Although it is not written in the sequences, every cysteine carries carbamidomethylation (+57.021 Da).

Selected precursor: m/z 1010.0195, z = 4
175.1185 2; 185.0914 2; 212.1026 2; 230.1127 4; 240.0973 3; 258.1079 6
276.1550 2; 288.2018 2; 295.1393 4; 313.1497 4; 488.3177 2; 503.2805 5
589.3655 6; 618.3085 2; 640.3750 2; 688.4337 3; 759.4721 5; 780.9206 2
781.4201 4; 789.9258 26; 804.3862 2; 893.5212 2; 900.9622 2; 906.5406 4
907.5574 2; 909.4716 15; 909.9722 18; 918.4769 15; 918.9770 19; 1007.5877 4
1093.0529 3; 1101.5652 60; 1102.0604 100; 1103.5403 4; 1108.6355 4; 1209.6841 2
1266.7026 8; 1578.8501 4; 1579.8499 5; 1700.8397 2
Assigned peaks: {"276.1550": "y(2)", "503.2805": "y(4)", "618.3085": "y(5)", "804.3862": "y(6)", "909.4716": "b(16)-H2O 2+", "909.9722": "b(16)-NH3 2+", "918.4769": "b(16) 2+", "918.9770": "b(16) 2+ 13C", "1093.0529": "y(18)-NH3 2+", "1101.5652": "y(18) 2+", "1102.0604": "y(18) 2+ 13C"}
Candidates, best first: {"LKLLDNWDSVTSTFSKLREQLGPVTQEFWDNLEK": "tentative"}
Precursor neutral mass: 4036.049 Da

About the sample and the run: Sample from Homo sapiens. The technique used to fragment the peptides was HCD.